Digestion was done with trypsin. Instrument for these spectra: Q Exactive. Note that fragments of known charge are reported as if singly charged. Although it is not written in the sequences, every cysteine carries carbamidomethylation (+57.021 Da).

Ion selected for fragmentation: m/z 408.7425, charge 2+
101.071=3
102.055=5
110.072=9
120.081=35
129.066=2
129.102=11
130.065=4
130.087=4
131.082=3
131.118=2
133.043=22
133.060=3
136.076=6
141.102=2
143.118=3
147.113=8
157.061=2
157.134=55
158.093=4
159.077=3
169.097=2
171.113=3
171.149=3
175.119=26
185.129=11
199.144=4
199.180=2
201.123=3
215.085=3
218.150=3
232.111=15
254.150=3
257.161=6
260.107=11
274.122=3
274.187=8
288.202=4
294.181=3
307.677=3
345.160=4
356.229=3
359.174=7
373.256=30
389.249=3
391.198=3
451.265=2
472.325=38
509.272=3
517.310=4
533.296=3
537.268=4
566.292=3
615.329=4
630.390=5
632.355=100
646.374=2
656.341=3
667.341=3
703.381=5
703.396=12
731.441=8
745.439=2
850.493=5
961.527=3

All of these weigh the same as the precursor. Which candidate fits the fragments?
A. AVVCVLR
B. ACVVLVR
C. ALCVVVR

C, i.e. ALCVVVR.

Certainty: 99%
Labelled peaks:
imm. C(cam) 133.043
a2 157.134
y1-NH3 158.093
internal VV-CO 171.149
y1 175.119
b2 185.129
internal VV 199.144
internal CV-CO 232.111
y2-NH3 257.161
internal CV 260.107
internal LC 274.122
y2 274.187
b3 345.160
y3-NH3 356.229
internal CVV 359.174
y3 373.256
y4 472.325
y5-NH3 615.329
y5 632.355
y6 745.439